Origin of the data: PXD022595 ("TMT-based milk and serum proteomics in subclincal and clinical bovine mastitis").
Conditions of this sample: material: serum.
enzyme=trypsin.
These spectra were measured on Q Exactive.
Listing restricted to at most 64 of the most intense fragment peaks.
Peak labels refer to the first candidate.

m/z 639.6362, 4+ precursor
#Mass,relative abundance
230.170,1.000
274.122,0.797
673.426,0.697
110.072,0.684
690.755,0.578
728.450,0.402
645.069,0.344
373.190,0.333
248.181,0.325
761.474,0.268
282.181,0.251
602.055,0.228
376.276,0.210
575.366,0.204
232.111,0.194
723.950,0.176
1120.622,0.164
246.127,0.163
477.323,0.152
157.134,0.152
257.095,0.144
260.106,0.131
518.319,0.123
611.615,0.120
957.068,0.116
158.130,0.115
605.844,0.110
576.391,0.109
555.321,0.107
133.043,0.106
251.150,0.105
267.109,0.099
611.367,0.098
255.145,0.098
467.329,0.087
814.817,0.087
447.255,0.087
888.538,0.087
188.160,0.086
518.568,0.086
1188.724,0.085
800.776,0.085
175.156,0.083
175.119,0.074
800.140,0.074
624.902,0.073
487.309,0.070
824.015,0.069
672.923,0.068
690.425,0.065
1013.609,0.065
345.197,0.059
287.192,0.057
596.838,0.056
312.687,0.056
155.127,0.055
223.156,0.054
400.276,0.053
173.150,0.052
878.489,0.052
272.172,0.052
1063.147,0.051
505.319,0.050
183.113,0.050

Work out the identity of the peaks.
{"376.276": "y1 +K[TMT6plex]", "477.323": "y2 +T", "576.391": "y3 +V", "467.329": "y4²⁺ +K[TMT6plex]", "575.366": "y6²⁺ +SE", "624.902": "y7²⁺ +V", "673.426": "y8²⁺ +P", "723.950": "y9²⁺ +T", "602.055": "y10³⁺ +K[TMT6plex]", "645.069": "y11³⁺ +E", "690.755": "y12³⁺ +H", "728.450": "y13³⁺ +L", "761.474": "y14³⁺ +V", "814.817": "y15³⁺ +C[Carbamidomethyl]", "611.367": "y15⁴⁺", "274.122": "b2 +LC[Carbamidomethyl]", "373.190": "b3 +V", "555.321": "b7²⁺", "605.844": "b8²⁺ +T", "596.838": "b8-H2O²⁺", "246.127": "a2", "345.197": "a3", "223.156": "internal LH-CO", "232.111": "internal C[Carbamidomethyl]V-CO", "251.150": "internal LH", "260.106": "internal C[Carbamidomethyl]V", "267.109": "internal HE", "487.309": "internal EK[TMT6plex]", "110.072": "imm(H)", "133.043": "imm(C(cam))", "230.170": "tag ion", "611.615": "y15⁴⁺ M+1"}

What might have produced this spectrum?
LC[Carbamidomethyl]VLHEK[TMT6plex]TPVSEK[TMT6plex]VTK[TMT6plex]
ID confidence: 99%
Runners-up: n/a